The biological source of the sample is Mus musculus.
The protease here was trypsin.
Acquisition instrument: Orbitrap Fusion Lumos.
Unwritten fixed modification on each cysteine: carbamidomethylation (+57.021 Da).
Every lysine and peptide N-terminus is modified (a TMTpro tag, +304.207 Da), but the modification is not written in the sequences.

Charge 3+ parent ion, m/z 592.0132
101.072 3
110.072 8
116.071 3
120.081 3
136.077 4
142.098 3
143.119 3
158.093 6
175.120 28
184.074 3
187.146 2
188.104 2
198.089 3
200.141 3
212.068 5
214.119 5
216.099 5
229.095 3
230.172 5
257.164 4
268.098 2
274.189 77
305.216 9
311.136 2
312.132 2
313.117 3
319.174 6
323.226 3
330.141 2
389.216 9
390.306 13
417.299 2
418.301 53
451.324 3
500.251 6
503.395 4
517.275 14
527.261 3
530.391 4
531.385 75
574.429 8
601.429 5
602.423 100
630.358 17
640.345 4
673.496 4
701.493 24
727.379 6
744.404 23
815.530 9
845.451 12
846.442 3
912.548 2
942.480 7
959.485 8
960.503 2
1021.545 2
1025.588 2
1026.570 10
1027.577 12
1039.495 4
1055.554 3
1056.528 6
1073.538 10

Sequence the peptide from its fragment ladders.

The neutral mass of the precursor (m/z 592.0132, 3+) is 1773.018 Da.

For the y series, read from the C-terminus and start from water plus a proton (19.018):
y1 175.120: +156.102 = R
y2 274.189: +99.069 = V
y3 389.216: +115.027 = D
y4 517.275: +128.059 = Q
y5 630.358: +113.083 = L/I
y6 744.404: +114.046 = N
y7 845.451: +101.047 = T
y9 1073.538: +228.087 = possibly M + P, or N + N
End of the y ladder to MH+: 700.49 = residues left unassigned

b ions read from the N-terminal end; the starting point is a proton (1.007):
b1 418.301: +417.294 = L/I with the terminal +304.21
b2 531.385: +113.084 = L/I
b3 602.423: +71.038 = A
b4 701.493: +99.070 = V
b5 815.530: +114.037 = N

Between the cleavages of b 815.530 and y 845.451, by the precursor mass: 114.05 = N

Matched to LLAVNNTNLQDVR, 1773.007 Da calc. Caveat: nothing in these steps tells L from I.

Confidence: 99%
Identified fragments: b3 602.423, y2 274.189, b2 531.385, b1 418.301, y1 175.120, b4 701.493, y6 744.404, y5 630.358, y4 517.275, a1 390.306, y7 845.451, y9 1073.538, b5 815.530, whole tag 305.216, y3 389.216, a3 574.429, y6-NH3 727.379, y1-NH3 158.093, y4-NH3 500.251, int. NT 216.099, int. VN 214.119, y2-NH3 257.164, a4 673.496, a2 503.395, int. NT-H2O 198.089, int. NN 229.095, imm. Q 101.072, int. NNT 330.141, int. NT-CO 188.104, int. NNT-H2O 312.132, b6-NH3 912.548